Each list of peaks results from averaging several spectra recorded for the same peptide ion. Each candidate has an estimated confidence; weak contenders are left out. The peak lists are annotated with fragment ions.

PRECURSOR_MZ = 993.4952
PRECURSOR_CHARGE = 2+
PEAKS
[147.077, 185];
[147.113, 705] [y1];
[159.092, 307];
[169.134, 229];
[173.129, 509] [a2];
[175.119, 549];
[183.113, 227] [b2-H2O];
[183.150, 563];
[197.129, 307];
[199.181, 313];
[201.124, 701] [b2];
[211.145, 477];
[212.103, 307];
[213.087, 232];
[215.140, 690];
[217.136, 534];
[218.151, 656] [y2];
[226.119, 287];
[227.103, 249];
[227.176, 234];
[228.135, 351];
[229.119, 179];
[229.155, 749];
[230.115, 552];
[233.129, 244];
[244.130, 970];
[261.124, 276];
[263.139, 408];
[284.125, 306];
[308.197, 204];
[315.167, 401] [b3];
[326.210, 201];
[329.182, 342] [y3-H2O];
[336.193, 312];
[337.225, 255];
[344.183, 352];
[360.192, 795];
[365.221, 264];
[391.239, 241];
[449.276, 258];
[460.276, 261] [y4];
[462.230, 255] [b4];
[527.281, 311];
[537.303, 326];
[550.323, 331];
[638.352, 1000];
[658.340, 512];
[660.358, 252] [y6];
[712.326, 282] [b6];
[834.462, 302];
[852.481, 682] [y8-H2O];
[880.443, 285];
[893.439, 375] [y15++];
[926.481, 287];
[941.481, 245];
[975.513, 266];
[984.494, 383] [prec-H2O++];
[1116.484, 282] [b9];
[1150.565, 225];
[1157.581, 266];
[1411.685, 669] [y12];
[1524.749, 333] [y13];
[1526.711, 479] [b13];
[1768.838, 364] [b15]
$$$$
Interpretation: SLNFLDFEQPIAELEAK + a sodium ion in place of a proton (+21.982 Da) (site open)
P(correct): 99%
Other candidates: none in contention
From protein: Acetyl-coenzyme A carboxylase carboxyl transferase subunit alpha (accA, P0ABD5)

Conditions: This sample is of Escherichia coli origin. The technique used to fragment the peptides was HCD.